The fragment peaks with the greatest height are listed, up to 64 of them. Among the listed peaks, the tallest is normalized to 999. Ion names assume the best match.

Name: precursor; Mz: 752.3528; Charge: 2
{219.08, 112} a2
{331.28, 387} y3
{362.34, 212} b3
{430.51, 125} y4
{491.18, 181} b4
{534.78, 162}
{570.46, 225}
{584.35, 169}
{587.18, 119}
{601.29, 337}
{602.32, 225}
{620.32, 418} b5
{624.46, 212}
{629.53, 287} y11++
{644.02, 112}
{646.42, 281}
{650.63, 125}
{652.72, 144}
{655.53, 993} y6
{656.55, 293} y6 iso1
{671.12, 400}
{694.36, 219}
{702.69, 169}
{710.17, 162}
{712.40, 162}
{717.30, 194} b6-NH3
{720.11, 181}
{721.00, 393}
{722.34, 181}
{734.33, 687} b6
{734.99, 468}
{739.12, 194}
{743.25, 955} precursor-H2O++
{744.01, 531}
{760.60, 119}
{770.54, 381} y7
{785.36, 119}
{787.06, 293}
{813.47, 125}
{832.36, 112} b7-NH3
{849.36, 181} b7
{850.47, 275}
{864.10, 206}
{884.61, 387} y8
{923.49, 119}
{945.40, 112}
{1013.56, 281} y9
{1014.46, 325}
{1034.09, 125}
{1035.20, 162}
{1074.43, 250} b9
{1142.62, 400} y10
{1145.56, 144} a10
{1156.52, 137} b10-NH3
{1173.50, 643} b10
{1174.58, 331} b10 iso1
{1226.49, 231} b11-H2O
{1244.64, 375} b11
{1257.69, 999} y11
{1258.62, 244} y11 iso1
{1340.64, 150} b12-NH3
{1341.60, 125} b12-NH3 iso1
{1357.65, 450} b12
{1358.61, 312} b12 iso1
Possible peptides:
1. M(+15.99)VDEENDPQVAIK (99%)
Mods: oxidation on M1
Chemical formula: C62H102N16O25S
Precursor error: -0.8 ppm
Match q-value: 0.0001

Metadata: Species in the dataset: Bathymodiolus thermophilus and Bathymodiolus azoricus. The sample: material: gill tissue. Digested with trypsin. The fragment scans are low resolution (about ±0.5 m/z).